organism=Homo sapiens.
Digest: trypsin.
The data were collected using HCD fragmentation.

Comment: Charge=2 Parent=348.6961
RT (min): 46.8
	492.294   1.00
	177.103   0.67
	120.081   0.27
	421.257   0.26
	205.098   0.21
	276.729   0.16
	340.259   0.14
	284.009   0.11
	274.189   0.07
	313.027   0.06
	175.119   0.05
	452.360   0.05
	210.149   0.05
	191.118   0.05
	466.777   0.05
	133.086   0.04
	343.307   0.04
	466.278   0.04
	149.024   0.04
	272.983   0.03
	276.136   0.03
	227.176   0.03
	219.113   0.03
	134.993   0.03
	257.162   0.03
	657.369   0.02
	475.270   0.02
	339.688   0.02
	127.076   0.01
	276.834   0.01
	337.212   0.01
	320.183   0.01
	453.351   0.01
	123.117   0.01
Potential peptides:
1) GFAFVR (prob. 0.98)
Modified residues: none; Precursor mass error: +3.1 ppm; Intensity explained: 74%; Bonds covered: 5 of 5; Neutral mass: 695.378 Da
Marked peaks: 120.081 F immonium | 175.119 y1 | 177.103 a2 | 191.118 int. FA-CO | 205.098 b2 | 219.113 int. FA | 257.162 y2-NH3 | 274.189 y2 | 276.136 b3 | 320.183 y5²⁺ | 339.688 precursor-H2O²⁺ | 421.257 y3 | 475.270 y4-NH3 | 492.294 y4